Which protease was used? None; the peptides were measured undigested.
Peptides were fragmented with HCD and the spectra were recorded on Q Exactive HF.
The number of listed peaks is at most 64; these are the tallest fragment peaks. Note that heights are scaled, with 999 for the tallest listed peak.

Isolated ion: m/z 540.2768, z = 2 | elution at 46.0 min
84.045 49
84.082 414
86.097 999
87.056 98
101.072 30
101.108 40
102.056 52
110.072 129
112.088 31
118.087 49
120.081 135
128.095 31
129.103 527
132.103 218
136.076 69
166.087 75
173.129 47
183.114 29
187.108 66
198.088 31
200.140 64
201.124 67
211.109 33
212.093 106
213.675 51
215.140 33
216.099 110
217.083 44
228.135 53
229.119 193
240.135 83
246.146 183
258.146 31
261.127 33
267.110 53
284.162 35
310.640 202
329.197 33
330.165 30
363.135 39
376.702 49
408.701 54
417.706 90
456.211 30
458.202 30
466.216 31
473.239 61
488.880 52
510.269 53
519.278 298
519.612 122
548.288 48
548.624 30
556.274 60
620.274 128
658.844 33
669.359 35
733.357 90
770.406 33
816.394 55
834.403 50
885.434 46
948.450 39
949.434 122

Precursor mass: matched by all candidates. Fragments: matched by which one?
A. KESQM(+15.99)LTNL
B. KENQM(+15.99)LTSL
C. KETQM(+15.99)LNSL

A. A count of matched b and y ions gives 10 for A, 3 for B and 3 for C.

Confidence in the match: confident, 99%
Peak assignments: imm. L/I (86.10) | imm. K-NH3 (84.08) | y1 (132.10) | b5++ (310.64) | y2-NH3 (229.12) | y2 (246.15) | b5 (620.27) | internal SQ (216.10) | imm. N (87.06) | b6 (733.36) | b7++ (417.71) | b2-H2O (240.14) | b4 (473.24) | b5-CH4SO (556.27) | b7-H2O (816.39) | b7-H2O++ (408.70) | y2-H2O (228.14) | imm. E (102.06) | b7 (834.40) | imm. E-H2O (84.05) | internal ES (217.08) | a1 (101.11) | b8 (948.45) | internal SQM(+15.99) (363.14) | b6-CH4SO (669.36) | b7-CH4SO (770.41) | internal LT (215.14) | internal M(+15.99)L (261.13) | b2 (258.15) | internal SQ-H2O (198.09) | b8-NH3++ (466.22) | y3-NH3 (330.17) | imm. Q (101.07) | b4-NH3 (456.21)